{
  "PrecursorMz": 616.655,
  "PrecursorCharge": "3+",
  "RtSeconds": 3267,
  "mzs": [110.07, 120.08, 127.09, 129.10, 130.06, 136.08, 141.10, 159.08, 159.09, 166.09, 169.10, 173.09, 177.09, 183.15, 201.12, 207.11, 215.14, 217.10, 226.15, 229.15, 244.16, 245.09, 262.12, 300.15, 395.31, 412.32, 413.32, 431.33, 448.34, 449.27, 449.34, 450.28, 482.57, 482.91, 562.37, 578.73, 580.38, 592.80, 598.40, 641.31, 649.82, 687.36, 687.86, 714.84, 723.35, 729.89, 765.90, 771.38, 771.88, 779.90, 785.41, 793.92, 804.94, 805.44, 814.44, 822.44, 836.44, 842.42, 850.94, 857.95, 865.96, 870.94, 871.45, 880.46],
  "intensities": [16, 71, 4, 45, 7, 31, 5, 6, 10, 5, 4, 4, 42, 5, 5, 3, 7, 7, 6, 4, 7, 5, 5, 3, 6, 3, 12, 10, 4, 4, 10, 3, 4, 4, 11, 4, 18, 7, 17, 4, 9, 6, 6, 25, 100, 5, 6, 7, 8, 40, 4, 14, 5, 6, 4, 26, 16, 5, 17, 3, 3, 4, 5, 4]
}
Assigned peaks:
imm(F): 120.08
y2-H2O: 159.08
imm(W): 159.09
y2: 177.09
internal IS: 201.12
b2-NH3: 245.09
b2: 262.12
b11-NH3^2+: 714.84
b11^2+: 723.35
y12^2+: 729.89
b12-NH3^2+: 771.38
b12-NH3^2+ M+1: 771.88
b12^2+: 779.90
y13-NH3^2+: 785.41
y13^2+: 793.92
b13^2+: 836.44
y14-NH3^2+: 842.42
y14^2+: 850.94
b14-H2O^2+: 870.94
b14-NH3^2+: 871.45
Proposed peptide: FNQNIRTWRNDLISA
Probability: 0.90
Next best: none
Modified residues: none
Chemical formula: C81H126N26O24
Monoisotopic mass: 1846.9438 Da
Backbone bonds with an ion: 6 of 14
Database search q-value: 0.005
Taxon: Homo sapiens
Order not shown by the fragments: N4-D11, S14-A15

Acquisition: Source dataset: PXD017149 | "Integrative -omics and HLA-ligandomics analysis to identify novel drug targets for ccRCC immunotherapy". Sampled organism(s): Homo sapiens. Sample conditions: material: tumor tissue; clinical group: clear cell renal cell carcinoma; extract: HLA class II peptides (Tü39 and L243 immunoprecipitation). No enzymatic digestion preceded the measurement of these peptides. The measurements used LTQ Orbitrap as the mass spectrometer and HCD for fragmentation.